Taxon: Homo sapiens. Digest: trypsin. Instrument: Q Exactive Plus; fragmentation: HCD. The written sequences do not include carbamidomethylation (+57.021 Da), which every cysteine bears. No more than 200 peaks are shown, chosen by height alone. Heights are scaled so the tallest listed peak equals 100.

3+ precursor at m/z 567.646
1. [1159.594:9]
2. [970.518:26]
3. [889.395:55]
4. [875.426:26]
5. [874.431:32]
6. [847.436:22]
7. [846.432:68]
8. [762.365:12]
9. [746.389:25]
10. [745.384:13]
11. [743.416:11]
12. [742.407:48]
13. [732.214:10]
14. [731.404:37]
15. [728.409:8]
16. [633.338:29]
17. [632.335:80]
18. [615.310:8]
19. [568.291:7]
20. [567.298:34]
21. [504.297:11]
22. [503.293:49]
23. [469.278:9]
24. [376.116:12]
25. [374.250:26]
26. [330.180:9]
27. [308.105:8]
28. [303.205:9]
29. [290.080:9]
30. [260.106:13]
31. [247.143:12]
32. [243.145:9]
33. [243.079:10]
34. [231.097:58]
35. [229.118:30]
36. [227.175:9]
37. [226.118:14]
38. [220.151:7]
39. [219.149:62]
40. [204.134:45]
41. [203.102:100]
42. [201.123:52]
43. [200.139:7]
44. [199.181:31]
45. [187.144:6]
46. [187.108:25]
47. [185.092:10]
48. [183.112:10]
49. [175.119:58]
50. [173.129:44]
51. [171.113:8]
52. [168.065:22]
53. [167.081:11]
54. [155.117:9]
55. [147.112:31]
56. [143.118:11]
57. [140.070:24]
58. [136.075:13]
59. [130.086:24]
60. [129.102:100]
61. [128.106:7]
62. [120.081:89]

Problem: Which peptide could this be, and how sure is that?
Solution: LSNKVEAIDVEEAKR (99%)

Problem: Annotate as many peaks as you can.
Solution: {"173.129": "a2", "175.119": "y1", "183.112": "b2-H2O", "201.123": "b2", "243.145": "y4-H2O++", "374.250": "y3", "503.293": "y4", "504.297": "y4 iso1", "615.310": "y5-NH3", "632.335": "y5", "633.338": "y5 iso1", "731.404": "y6", "742.407": "b7", "743.416": "b7 iso1", "846.432": "y7", "847.436": "y7 iso1", "970.518": "b9", "1159.594": "y10"}

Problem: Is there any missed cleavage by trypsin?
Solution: The missed-cleavage count is 2, with no cut after K4 and K14.

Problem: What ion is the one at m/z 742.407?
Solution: What appears at m/z 742.407 is b7, namely the first 7 residues (LSNKVEA), charge 1+.